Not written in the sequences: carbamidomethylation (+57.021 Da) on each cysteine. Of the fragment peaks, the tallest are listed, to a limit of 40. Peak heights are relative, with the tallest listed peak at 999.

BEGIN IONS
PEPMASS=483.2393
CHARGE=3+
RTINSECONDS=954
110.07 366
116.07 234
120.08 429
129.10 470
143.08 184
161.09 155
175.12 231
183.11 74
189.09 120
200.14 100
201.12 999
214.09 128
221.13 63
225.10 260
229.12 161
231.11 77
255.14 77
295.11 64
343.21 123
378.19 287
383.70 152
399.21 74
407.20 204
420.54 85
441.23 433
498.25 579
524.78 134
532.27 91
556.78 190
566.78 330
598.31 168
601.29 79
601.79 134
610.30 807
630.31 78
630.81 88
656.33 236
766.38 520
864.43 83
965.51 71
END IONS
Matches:
1. STFM(ox)AKPHEVER | 99%
PTMs: oxidation on M4
Elemental formula: C62H98N18O20S
Calculated mass: 1446.6925 Da
Backbone bonds with an ion: 6 of 11
Observed mass: 1446.696 Da
Annotation: immonium H 110.07, immonium F 120.08, a(2) 161.09, y(1) 175.12, b(2) 189.09, y(6)^2+ 383.70, y(10)^3+ 420.54, y(9)-CH4SO^2+ 524.78, y(4) 532.27, y(9)^2+ 556.78, y(10)-CH4SO^2+ 598.31, y(10)^2+ 630.31, y(10)^2+ M+1 630.81, y(6) 766.38, y(8) 965.51

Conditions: Sample: Moorella thermoacetica ATCC 39073. Sample details: strain: ATCC 39073; material: spores; treatment: sporulation at 55 °C; medium: meat liver agar; extract: total spore protein extract. Cleaved with trypsin. Instrument: Exactive Plus; fragmentation: HCD.